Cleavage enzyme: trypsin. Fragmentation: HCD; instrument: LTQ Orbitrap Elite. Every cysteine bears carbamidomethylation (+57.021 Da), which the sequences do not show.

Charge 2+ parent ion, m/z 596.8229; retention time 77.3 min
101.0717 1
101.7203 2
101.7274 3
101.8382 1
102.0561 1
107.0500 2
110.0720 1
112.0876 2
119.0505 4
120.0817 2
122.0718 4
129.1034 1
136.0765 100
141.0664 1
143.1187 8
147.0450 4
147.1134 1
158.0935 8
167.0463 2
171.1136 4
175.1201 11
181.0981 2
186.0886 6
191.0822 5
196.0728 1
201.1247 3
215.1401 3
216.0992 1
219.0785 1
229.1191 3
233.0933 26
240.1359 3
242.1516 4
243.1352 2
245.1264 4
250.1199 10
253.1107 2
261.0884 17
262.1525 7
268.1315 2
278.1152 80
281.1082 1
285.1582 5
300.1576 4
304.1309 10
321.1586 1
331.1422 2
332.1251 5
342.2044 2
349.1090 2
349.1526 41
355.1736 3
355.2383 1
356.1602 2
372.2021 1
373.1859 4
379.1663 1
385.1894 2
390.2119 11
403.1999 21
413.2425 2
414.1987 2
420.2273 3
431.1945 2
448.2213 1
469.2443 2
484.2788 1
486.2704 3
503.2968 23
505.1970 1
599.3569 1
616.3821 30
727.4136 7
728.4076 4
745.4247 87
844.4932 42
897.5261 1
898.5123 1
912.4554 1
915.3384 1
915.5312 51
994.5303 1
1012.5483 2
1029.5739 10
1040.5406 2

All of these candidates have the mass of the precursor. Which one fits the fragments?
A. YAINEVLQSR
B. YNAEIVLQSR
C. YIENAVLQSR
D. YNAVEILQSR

Option D. Count of matched b and y ions: 5 for A, 9 for B, 5 for C and 12 for D.

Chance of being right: 99%
Interpreted peaks: 136.08 Y immonium, 745.42 y6, 278.12 b2, 915.53 y8, 844.49 y7, 349.15 b3, 616.38 y5, 503.30 y4, 261.09 b2-NH3, 390.21 y3, 175.12 y1, 1029.57 y9, 250.12 a2, 158.09 y1-NH3, 143.12 internal-AV-CO, 262.15 y2, 727.41 y6-H2O, 186.09 internal-NA, 332.13 b3-NH3, 285.16 internal-NAV, 171.11 internal-AV, 300.16 internal-AVE, 242.15 internal-LQ, 373.19 y3-NH3, 245.13 y2-NH3, 229.12 internal-VE, 486.27 y4-NH3, 215.14 internal-EI-CO, 420.23 a4, 201.12 internal-VE-CO, 331.14 b3-H2O, 342.20 internal-VEI, 243.14 internal-EI, 431.19 b4-NH3, 1012.55 y9-NH3, 414.20 internal-NAVE, 112.09 R-NH3 immonium, 413.24 internal-AVEI, 101.07 Q immonium, 484.28 internal-EILQ, 372.20 y3-H2O, 599.36 y5-NH3, 897.53 y8-H2O, 355.24 internal-ILQ, 321.16 a3, 898.51 y8-NH3, 448.22 b4, 102.06 E immonium, 216.10 internal-QS